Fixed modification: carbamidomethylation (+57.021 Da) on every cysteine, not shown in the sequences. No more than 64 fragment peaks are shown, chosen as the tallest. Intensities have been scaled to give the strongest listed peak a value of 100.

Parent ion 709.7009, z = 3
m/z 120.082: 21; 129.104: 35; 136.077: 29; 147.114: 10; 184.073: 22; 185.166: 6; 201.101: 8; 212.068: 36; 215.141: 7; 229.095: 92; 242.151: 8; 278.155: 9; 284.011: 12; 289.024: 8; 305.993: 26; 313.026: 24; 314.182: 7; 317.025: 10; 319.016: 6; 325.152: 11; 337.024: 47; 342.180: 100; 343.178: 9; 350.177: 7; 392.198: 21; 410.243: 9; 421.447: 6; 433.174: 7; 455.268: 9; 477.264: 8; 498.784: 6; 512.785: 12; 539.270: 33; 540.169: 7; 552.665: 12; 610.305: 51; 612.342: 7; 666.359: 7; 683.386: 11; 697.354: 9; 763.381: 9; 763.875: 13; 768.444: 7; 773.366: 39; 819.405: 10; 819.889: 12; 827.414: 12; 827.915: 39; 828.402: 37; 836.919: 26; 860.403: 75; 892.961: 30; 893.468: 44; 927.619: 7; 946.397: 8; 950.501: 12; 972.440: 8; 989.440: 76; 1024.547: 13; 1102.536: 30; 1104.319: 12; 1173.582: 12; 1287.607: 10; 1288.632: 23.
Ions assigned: y1 = 147.114, y2 = 278.155, y3 = 392.198, y4 = 539.270, y5 = 610.305, y6 = 773.366, y7 = 860.403, y8 = 989.440, y9 = 1102.536, y10 = 1173.582, y11 = 1287.607, y1-H2O = 129.104, y8-NH3 = 972.440, y15-NH3 2+ = 827.414, internal AKN = 314.182, imm(F) = 120.082, imm(Y) = 136.077
First choice: [Carbamyl]-REKIAAKNALESYAFNMK
Est. probability: 0.50
Other possibilities: REKIAAK[Carbamyl]NALESYAFNMK - 0.35; other - 0.15
Localization is not certain.
From protein: Heat shock 70 kDa protein 1-like (HSPA1L, P34931); Residues: 535-552; Precursor neutral mass: 2126.081 Da

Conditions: The sample derives from Homo sapiens. Fragmentation by HCD.